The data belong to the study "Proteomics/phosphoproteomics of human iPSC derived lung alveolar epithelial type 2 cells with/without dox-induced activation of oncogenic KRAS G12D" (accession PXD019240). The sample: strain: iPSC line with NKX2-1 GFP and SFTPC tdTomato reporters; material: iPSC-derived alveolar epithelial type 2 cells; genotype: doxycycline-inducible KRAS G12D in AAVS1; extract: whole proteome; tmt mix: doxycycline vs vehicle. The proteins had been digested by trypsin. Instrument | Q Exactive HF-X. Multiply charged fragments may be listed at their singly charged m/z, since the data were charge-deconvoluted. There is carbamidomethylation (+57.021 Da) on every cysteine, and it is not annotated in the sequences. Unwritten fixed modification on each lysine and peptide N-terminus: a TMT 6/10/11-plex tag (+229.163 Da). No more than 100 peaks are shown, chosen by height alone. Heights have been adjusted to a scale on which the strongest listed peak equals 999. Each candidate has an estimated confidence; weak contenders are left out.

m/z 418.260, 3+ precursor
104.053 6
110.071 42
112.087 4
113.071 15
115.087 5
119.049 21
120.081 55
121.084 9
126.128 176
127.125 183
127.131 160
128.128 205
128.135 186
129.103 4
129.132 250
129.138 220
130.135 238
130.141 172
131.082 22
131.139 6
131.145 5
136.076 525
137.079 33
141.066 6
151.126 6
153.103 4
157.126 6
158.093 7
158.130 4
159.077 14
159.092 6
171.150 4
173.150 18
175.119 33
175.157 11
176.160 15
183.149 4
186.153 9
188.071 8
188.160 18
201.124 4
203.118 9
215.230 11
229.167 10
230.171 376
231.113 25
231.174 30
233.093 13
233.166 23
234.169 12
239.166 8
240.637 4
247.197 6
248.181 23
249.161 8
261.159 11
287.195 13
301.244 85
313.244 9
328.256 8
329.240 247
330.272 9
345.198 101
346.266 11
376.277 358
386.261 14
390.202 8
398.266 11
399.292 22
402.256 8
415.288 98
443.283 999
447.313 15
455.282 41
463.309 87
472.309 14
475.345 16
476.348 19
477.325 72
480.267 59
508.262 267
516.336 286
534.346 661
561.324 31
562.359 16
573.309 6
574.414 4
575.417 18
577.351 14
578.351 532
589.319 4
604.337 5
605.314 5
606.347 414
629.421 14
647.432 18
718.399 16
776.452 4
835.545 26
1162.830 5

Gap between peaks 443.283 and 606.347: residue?
A residue mass of 163.063, that of tyrosine (Y), matches the observed gap of 163.064.

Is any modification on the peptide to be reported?
None to report.

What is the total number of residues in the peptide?
It has 7 residues.

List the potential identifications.
VNYIGTK - firm

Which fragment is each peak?
126.13	tag reporter
127.13	tag reporter
127.13	tag reporter
128.13	tag reporter
128.14	tag reporter
129.13	tag reporter
129.14	tag reporter
130.14	tag reporter
130.14	tag reporter
131.08	internal GT-CO
131.14	tag reporter
131.15	tag reporter
136.08	Y immonium
137.08	Y immonium iso1
141.07	internal GT-H2O
159.08	internal GT
230.17	tag ion
231.17	tag ion iso1
239.17	y2++
301.24	a1+
329.24	b1+
376.28	y1+
415.29	a2+
443.28	b2+
477.33	y2+
516.34	y3-H2O+
534.35	y3+
578.35	a3+
589.32	b3-NH3+
606.35	b3+
629.42	y4-H2O+
647.43	y4+
776.45	b5+

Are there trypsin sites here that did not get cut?
No missed sites.

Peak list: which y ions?
y1, y2, y3 and y4.

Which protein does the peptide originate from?
Sterol-4-alpha-carboxylate 3-dehydrogenase, decarboxylating (NSDHL, Q15738), residues 120 to 126.

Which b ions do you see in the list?
b1, b2, b3 and b5.